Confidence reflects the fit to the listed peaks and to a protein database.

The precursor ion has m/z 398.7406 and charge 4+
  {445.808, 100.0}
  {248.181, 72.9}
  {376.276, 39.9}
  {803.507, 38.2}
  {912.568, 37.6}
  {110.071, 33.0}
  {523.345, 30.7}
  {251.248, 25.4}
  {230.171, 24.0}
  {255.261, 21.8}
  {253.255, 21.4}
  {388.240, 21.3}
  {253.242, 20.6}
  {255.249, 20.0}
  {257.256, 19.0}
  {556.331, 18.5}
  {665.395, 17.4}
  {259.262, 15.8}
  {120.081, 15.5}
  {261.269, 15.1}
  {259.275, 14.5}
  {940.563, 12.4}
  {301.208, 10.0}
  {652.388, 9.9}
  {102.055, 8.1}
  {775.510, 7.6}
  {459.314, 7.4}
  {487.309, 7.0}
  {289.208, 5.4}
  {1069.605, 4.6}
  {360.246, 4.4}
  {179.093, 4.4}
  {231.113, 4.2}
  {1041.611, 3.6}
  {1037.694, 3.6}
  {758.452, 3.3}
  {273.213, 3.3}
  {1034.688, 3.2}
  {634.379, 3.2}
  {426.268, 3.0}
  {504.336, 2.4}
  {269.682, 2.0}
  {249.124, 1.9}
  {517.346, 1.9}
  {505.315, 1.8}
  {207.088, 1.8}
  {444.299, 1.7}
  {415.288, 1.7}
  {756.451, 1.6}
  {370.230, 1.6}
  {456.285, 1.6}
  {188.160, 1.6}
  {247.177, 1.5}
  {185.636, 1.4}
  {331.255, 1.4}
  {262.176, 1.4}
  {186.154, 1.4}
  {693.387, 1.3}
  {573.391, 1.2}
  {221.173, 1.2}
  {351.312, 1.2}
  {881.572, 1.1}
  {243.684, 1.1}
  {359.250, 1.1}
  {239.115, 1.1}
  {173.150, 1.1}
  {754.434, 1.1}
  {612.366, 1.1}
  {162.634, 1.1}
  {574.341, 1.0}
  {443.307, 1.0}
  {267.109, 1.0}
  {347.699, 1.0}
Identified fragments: 376.276 = y1 +K[TMT6plex]; 301.208 = b1 +[TMT6plex]-A; 388.240 = b2 +S; 487.309 = b3 +V; 574.341 = b4 +S; 359.250 = y1-NH3; 370.230 = b2-H2O; 556.331 = b4-H2O; 273.213 = a1; 360.246 = a2; 459.314 = a3; 230.171 = intact tag
Proposed peptide: [TMT6plex]-ASVSAIQQTTK[TMT6plex]
Probability: 0.99
Elemental formula: C63[13C]8H124N16[15N]2O22
Error: -0.9 ppm
Share of listed intensity explained: 18%
Organism: Mytilus galloprovincialis
Observed mass: 1590.933 Da
Order taken from the database: A5-T10

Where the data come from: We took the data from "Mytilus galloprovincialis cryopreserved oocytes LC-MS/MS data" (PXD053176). Sample species: Mytilus galloprovincialis. The digest was prepared with trypsin. Acquired on LTQ Orbitrap Elite.